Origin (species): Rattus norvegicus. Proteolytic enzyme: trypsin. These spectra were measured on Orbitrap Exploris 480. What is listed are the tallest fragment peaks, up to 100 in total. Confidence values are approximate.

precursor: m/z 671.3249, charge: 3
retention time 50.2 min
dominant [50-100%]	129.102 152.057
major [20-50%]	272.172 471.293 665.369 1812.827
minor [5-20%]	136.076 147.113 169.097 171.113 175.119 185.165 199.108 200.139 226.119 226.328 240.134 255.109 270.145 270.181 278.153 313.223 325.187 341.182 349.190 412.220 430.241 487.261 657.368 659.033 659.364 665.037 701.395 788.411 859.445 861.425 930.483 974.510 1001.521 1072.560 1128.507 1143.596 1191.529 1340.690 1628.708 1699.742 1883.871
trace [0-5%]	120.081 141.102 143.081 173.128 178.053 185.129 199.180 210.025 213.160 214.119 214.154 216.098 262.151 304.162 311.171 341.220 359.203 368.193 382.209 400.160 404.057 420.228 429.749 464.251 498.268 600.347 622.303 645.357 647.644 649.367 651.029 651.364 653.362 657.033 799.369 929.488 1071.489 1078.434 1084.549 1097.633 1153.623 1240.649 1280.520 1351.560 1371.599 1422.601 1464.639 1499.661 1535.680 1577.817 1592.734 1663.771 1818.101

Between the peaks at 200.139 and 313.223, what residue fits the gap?
Delta = 113.084; match: leucine or isoleucine (L/I) (residue mass 113.084).

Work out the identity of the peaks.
{"147.113": "y1", "278.153": "y2", "349.190": "y3", "420.228": "y4", "622.303": "y6", "1371.599": "y12", "1499.661": "y13", "1628.708": "y14", "1699.742": "y15", "1812.827": "y16", "647.644": "y17 3+", "200.139": "b2", "313.223": "b3", "1592.734": "b14", "1663.771": "b15", "129.102": "y1-H2O", "412.220": "b8-H2O 2+", "136.076": "immonium Y"}

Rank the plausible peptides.
AKLAEQAERYDDMAAAMK, 0.99